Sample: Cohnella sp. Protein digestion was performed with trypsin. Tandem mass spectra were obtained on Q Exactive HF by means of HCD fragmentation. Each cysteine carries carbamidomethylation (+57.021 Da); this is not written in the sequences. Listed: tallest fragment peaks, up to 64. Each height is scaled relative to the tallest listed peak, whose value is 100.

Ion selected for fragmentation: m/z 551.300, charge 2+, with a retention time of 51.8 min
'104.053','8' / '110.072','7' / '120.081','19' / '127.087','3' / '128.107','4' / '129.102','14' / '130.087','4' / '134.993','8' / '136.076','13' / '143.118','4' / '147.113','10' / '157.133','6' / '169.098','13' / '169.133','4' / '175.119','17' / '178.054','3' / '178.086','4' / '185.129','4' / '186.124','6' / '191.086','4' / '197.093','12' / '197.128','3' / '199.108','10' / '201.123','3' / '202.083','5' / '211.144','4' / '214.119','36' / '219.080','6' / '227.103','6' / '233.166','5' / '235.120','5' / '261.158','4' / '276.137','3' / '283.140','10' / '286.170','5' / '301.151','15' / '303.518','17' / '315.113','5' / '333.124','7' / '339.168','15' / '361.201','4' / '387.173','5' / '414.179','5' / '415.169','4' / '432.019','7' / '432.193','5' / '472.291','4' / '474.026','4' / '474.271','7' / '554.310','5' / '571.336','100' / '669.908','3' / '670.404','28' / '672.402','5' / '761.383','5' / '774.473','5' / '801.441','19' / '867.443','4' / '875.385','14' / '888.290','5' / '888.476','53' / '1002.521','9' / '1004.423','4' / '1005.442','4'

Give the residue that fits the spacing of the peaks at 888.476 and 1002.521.
Gap of 114.045 observed, consistent with residue mass 114.043 for asparagine (N).

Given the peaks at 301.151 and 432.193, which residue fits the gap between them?
Spacing 131.042 -> methionine (M), residue mass 131.040.

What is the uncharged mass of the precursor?
Neutral mass: 1100.585 Da; formula: (m/z − 1.00728) × 2.

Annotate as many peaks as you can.
y1 +R at 175.12, y2 +W at 361.20, y4 +PI at 571.34, y4++ at 286.17, y5 +V at 670.40, y6 +M at 801.44, y7 +S at 888.48, y8 +N at 1002.52, b2 +VN at 214.12, b3 +S at 301.15, b4 +M at 432.19, y4-NH3 at 554.31, b2-NH3 at 197.09, b3-H2O at 283.14, b4-H2O at 414.18, b4-NH3 at 415.17, a2 at 186.12, internal VP-CO at 169.13, internal SM-CO at 191.09, internal VP at 197.13, internal NS at 202.08, internal PI at 211.14, internal SM at 219.08, internal NSM-H2O at 315.11, internal NSM at 333.12, imm(M) at 104.05

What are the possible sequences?
VNSMVPIWR (99%)

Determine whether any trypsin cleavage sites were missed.
Missed sites: 0.